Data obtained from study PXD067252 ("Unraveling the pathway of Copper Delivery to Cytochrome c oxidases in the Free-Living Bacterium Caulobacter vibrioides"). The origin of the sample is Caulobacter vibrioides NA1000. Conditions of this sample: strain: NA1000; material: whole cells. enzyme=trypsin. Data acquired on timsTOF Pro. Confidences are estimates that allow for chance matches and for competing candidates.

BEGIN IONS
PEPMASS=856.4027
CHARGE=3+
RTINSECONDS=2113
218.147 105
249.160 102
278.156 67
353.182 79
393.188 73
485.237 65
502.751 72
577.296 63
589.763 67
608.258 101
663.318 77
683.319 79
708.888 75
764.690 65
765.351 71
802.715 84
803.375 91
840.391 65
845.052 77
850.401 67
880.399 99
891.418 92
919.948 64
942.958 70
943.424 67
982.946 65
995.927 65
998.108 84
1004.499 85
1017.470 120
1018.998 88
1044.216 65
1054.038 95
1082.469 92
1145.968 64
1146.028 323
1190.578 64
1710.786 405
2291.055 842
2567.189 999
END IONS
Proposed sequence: YLGAEAGFHAC[+57.0215]EASVLAHGGMGYAK
Assignment confidence: 90%
Modifications: carbamidomethylation on C11
Elemental formula: C113H167N31O34S2
Theoretical neutral mass: 2566.1733 Da
Matched intensity: 55%
Cleavages seen: 7 of 24
From protein: Acyl-CoA dehydrogenase (CCNA_02413, A0A0H3CC12)
Location: 324-348
Precursor neutral mass: 2566.186 Da
Fragment annotation: y(2) 218.147; y(7) 683.319; y(9) 891.418; y(10) 1004.499; y(10)++ 502.751; y(12) 1190.578; y(23) 2291.055; y(23)++ 1146.028; b(10) 1017.470; a(2) 249.160; parent-H2O+++ 850.401; parent 2567.189